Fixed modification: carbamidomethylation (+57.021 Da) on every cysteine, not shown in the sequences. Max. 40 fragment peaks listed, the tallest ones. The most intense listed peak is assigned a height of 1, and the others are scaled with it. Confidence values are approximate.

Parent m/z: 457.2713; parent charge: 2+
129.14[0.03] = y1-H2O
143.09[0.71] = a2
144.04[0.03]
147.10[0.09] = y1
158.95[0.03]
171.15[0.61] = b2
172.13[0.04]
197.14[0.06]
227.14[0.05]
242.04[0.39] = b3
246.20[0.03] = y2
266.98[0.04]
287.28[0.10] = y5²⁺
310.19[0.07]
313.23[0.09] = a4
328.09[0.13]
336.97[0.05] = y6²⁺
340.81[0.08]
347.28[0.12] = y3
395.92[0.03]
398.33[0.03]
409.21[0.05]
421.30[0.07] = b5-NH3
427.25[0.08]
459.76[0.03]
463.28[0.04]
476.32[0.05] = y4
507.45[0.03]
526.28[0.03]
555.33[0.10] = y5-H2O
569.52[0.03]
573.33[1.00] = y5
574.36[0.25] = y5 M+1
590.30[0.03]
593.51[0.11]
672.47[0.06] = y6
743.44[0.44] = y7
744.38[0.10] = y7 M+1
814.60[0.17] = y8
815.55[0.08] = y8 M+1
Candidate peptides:
- VAAVPETVK, very high, 99%
Formula: C41H72N10O13 | Backbone bonds with an ion: 8 of 8 | Neutral mass: 912.528 Da

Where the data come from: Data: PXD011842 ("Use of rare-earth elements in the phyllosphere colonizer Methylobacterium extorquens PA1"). Species: Methylorubrum extorquens PA1. Recorded for this sample: strain: PA1; material: bacterial cells; setting: in planta (Arabidopsis thaliana phyllosphere). Cleavage enzyme: trypsin. Fragmentation: HCD; instrument: Orbitrap Fusion. Expect fragment mass errors of up to 0.5 m/z.